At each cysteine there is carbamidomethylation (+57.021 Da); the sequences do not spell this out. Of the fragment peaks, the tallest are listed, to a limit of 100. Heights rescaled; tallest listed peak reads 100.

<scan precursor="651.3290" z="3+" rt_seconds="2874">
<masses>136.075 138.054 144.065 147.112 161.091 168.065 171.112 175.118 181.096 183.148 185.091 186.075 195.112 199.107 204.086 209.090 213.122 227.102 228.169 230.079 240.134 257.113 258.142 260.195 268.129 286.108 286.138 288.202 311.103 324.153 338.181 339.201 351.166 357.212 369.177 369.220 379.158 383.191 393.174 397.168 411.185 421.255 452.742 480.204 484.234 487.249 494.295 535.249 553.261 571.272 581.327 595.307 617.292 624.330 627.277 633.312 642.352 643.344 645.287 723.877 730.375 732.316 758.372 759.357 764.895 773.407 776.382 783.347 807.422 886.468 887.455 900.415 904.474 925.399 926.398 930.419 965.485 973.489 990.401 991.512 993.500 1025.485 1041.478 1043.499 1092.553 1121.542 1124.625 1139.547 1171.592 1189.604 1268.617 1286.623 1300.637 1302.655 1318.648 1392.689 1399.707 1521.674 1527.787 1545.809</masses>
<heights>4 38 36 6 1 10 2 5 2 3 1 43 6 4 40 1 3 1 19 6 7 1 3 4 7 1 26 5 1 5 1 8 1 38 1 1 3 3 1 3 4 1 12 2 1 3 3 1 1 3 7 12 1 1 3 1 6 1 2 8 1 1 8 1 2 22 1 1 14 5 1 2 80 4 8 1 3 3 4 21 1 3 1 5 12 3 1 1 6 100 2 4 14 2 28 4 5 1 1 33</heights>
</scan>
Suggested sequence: VKEPTSPPESSFIK + O-linked sugar of composition HexNAc2 (+406.159 Da) (site open)
Estimated probability: 90%
Precursor neutral mass: 1950.965 Da
Peak annotations:
147.112  y1 +K
260.195  y2 +I
494.295  y4 +SF
581.327  y5 +S
807.422  y7 +PE
904.474  y8 +P
452.742  y8++
991.512  y9 +S
1092.553  y10 +T
1189.604  y11 +P
595.307  y11++
1318.648  y12 +E
723.877  y13++ +K
228.169  b2 +VK
357.212  b3 +E
965.485  b9
1139.547  b11 +SS
1286.623  b12 +F
1399.707  b13 +I
886.468  y8-H2O
887.455  y8-NH3
973.489  y9-H2O
487.249  y9-H2O++
1171.592  y11-H2O
1300.637  y12-H2O
339.201  b3-H2O
624.330  b6-H2O
1121.542  b11-H2O
1268.617  b12-H2O
138.054  oxonium HexNAc fragment
144.065  oxonium HexNAc fragment
168.065  oxonium HexNAc-2H2O
186.075  oxonium HexNAc-H2O
204.086  oxonium HexNAc
773.407  Y0++
1545.809  Y0
171.112  int(PT-CO)
181.096  int(PT-H2O)
185.091  int(SP)
195.112  int(PP)
199.107  int(PT)
209.090  int(EP-H2O)
227.102  int(EP)
240.134  int(KE-H2O)
258.142  int(KE)
268.129  int(PTS-H2O)
286.138  int(PTS)
324.153  int(PPE)
383.191  int(PTSP)
411.185  int(SPPE)
645.287  int(PPESSF)

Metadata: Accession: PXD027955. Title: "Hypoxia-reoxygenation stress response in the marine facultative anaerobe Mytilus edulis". The sample is from Mytilus edulis. Sample conditions: material: digestive gland mitochondria; extract: phosphoprotein enrichment; treatment: normoxic control. Cleaved with trypsin. Source instrument: Q Exactive.